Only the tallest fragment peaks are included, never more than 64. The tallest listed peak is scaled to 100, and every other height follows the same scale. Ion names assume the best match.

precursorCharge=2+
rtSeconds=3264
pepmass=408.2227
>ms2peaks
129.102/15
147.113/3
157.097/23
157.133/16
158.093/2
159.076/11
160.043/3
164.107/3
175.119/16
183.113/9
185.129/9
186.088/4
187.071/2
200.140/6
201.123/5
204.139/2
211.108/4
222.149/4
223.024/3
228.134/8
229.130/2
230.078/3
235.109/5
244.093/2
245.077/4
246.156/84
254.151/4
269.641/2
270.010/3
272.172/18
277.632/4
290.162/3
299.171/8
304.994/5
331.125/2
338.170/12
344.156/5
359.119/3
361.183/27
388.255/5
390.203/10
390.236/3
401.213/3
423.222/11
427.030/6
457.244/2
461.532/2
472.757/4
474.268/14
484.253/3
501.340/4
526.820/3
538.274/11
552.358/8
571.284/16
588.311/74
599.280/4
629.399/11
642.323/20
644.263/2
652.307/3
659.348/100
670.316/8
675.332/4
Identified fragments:
m/z 129.102: a1
m/z 157.097: b1
m/z 158.093: y1-NH3
m/z 159.076: DA-CO internal
m/z 175.119: y1
m/z 186.088: AN internal
m/z 187.071: DA internal
m/z 200.140: a2
m/z 228.134: b2
m/z 229.130: y2-NH3
m/z 246.156: y2
m/z 299.171: ANI internal
m/z 344.156: y3-NH3
m/z 361.183: y3
m/z 457.244: y4-NH3
m/z 474.268: y4
m/z 571.284: y5-NH3
m/z 588.311: y5
m/z 642.323: y6-NH3
m/z 659.348: y6
Proposed peptide: (carb)-LANIDAR, probability 90%
Modified residues: carbamylation on the N-terminus | Chemical formula: C33H58N12O12 | Monoisotopic mass: 814.4297 Da | Error: +1.4 ppm | Protein match: ABC-type cobalamin/Fe3+-siderophores transport system, periplasmic component (fecB, A0A916KM62) | Protein positions: 291-297 | Neutral mass: 814.431 Da | Order taken from the database: none

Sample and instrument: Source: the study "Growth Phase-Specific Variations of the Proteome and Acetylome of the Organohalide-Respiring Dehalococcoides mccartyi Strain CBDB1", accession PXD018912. Sample from Dehalococcoides mccartyi CBDB1. Sample details: strain: CBDB1; material: cells; medium: carbonate-buffered synthetic medium with acetate, hydrogen and 1,2,3-trichlorobenzene. Digest: trypsin.